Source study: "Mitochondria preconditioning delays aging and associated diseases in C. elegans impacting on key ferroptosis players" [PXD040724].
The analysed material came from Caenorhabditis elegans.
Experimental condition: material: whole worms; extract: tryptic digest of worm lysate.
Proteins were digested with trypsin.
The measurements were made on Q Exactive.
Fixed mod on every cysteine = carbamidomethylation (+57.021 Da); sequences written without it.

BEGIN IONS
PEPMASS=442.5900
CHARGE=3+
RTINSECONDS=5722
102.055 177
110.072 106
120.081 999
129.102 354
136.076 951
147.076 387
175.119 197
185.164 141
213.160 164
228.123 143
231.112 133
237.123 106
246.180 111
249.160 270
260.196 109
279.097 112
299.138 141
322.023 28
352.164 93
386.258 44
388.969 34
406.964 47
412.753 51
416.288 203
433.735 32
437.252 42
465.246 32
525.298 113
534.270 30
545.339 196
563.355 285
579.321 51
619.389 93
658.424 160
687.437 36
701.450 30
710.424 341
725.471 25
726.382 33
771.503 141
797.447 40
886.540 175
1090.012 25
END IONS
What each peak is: 175.119 is y1 +R, 545.339 is y4 +ELK, 658.424 is y5 +I, 771.503 is y6 +L, 386.258 is y6²⁺, 886.540 is y7 +D, 525.298 is y8²⁺ +Y, 249.160 is a2, 102.055 is E immonium, 136.076 is Y immonium
Candidate: IYYDLIELKR
Posterior probability: 90%
Mods: none
Formula: C63H100N14O17
Calculated monoisotopic mass: 1324.7391 Da
Precursor error: +6.8 ppm
Matched intensity: 35%
Cleavages seen: 6 of 9
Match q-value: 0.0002
Protein's organism: Caenorhabditis elegans
Neutral mass: 1324.748 Da
Stretches of unproven order: I1-Y2, E7-K9